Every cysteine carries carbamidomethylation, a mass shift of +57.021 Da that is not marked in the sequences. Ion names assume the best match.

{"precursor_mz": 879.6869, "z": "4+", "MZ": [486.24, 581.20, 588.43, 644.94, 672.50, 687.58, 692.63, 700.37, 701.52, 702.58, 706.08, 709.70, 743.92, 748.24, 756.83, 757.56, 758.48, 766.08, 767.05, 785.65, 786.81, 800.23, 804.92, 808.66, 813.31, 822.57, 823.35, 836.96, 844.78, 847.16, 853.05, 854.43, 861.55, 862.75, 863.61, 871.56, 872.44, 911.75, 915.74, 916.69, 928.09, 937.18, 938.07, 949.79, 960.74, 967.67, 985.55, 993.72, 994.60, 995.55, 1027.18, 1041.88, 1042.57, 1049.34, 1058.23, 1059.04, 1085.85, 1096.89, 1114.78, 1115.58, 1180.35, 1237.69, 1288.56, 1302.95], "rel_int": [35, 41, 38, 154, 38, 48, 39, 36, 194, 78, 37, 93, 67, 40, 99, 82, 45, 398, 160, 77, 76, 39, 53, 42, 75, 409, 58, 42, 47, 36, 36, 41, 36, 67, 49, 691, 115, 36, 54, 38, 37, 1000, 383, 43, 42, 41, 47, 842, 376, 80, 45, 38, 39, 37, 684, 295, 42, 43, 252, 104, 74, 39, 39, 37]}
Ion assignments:
- b(11)^2+, 644.94
- b(6), 672.50
- b(12)^2+, 701.52
- b(13)-H2O^2+, 756.83
- b(13)^2+, 766.08
- b(14)^2+, 822.57
- y(16)^2+, 871.56
- y(17)^2+, 937.18
- y(18)^2+, 993.72
- b(9), 1042.57
- y(19)^2+, 1058.23
- y(20)^2+, 1114.78
- y(22)^2+, 1237.69
- b(11), 1288.56
Proposed sequence: SREDALLQEDMLEIMPAVEEANAISQELDKK
Probability correct: 90%
Modifications: none | Calculated mass: 3514.7171 Da | Precursor error: +0.4 ppm | Share of listed intensity explained: 57% | Bonds covered: 7 of 30 | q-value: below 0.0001 | Residues the ladder does not order: S1-L6, L7-E9, D10-M11, P16-K31

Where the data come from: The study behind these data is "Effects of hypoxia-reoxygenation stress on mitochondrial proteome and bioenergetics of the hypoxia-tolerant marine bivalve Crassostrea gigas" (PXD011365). In terms of species, the sample is from Magallana gigas. Recorded for this sample: material: gill mitochondria; extract: phosphoprotein-enriched mitochondrial proteins. Cleavage enzyme: trypsin. The fragment scans are low resolution (about ±0.5 m/z).